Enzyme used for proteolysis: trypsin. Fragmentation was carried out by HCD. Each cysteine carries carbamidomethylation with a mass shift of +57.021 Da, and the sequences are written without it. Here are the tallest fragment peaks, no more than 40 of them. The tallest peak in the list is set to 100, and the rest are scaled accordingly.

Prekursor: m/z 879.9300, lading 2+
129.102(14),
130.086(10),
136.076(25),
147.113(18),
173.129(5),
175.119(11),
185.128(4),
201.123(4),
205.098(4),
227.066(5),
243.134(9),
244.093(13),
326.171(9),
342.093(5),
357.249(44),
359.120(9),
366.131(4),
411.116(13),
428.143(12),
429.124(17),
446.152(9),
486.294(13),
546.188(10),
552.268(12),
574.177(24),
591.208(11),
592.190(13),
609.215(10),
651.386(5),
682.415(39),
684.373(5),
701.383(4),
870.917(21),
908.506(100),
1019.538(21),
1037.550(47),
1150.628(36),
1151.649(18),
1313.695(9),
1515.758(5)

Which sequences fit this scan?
{"QDDSYIEPEPVEPLK": "99%"}

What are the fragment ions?
129.10	y1-H2O
130.09	y1-NH3
136.08	imm. Y
147.11	y1
227.07	b2-NH3
243.13	int. IE
244.09	b2
326.17	int. EPV
342.09	b3-NH3
357.25	y3
359.12	b3
366.13	int. DSY
428.14	b4-H2O
429.12	b4-NH3
446.15	b4
486.29	y4
552.27	int. PEPVE
591.21	b5-H2O
592.19	b5-NH3
609.22	b5
682.42	y6
870.92	parent-H2O++
908.51	y8
1019.54	y9-H2O
1037.55	y9
1150.63	y10
1313.70	y11
1515.76	y13

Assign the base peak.
Peak at m/z 908.506, assigned y8: the last 8 residues (PEPVEPLK), charge 1+.

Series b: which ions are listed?
b2, b3, b4 and b5.

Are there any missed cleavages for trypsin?
No site was missed.

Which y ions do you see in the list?
y1, y3, y4, y6, y8, y9, y10, y11 and y13.